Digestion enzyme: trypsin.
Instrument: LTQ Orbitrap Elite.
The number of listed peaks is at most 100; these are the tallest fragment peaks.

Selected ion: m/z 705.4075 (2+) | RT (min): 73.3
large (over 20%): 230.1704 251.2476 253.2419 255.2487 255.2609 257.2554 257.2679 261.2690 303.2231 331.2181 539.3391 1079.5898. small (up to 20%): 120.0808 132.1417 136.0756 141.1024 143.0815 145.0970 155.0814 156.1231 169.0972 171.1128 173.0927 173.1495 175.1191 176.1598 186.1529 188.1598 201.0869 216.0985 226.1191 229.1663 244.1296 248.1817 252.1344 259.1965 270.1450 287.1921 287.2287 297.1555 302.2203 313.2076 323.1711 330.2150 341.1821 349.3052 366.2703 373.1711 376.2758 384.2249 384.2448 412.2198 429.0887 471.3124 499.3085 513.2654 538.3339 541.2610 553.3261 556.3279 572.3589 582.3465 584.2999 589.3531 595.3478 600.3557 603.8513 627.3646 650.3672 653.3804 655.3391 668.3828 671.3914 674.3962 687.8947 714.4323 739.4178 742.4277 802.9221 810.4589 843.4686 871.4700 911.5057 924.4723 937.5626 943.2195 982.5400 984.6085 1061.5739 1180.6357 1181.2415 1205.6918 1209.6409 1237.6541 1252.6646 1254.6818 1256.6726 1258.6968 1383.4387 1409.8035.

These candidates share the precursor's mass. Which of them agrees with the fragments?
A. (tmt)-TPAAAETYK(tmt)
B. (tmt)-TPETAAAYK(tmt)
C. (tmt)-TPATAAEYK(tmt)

C: (tmt)-TPATAAEYK(tmt). Matched b and y ion counts: 8 for A, 6 for B and 14 for C.

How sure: confident
Peak labels: 230.1704 is cleaved tag, 303.2231 is a1, 331.2181 is b1, 1079.5898 is y8, 539.3391 is y2, 376.2758 is y1, 739.4178 is y4, 1409.8035 is p, 668.3828 is y3, 911.5057 is y6, 270.1450 is int(PAT), 810.4589 is y5, 499.3085 is b3, 982.5400 is y7, 341.1821 is int(PATA), 742.4277 is b6, 871.4700 is b7, 671.3914 is b5, 412.2198 is int(PATAA), 600.3557 is b4, 541.2610 is int(PATAAE), 471.3124 is a3, 252.1344 is int(PAT-H2O), 244.1296 is int(ATA), 650.3672 is y3-H2O, 136.0756 is imm. Y, 653.3804 is b5-H2O, 226.1191 is int(ATA-H2O), 572.3589 is a4, 714.4323 is a6, 582.3465 is b4-H2O, 1061.5739 is y8-H2O, 373.1711 is int(TAAE)